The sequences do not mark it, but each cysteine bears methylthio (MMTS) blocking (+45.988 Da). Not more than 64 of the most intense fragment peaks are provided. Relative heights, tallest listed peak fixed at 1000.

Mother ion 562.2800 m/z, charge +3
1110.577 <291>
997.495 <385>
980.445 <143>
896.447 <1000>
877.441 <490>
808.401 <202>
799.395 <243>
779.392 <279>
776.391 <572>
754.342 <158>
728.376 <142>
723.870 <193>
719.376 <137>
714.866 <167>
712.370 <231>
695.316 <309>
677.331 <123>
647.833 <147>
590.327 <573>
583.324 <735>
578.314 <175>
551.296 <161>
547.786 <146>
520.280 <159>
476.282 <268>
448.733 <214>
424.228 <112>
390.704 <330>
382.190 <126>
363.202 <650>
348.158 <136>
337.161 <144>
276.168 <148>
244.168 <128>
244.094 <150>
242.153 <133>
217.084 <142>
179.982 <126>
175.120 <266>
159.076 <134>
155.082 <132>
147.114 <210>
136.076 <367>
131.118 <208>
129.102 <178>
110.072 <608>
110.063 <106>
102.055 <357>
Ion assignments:
| m/z | ion |
|---|---|
| 175.120 | y1 |
| 276.168 | y2 |
| 363.202 | y3 |
| 476.282 | y4 |
| 590.327 | y5 |
| 719.376 | y6 |
| 776.391 | y7 |
| 877.441 | y8 |
| 695.316 | b6 |
| 348.158 | b6 2+ |
| 808.401 | b7 |
| 677.331 | y12-NH3 2+ |
| 102.055 | Imm-E |
| 110.072 | Imm-H |
Candidates:
1) VSQHNELTGENISTR, very high
PTMs: none | Formula: C68H113N23O27 | Bond coverage: 9 of 14 | Stretches of unproven order: V1-E6

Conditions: Sample: Saccharomyces cerevisiae. Percoll-gradient purified mitochondria from YPGlyA-grown cells, guanidine lysis, acetone precipitation, tryptic digestion; Evosep One with Orbitrap Exploris 480, DDA positive mode; searches include phosphoadenosine (HKSTY) and phosphorylation variable modifications. Enzyme used for proteolysis: trypsin.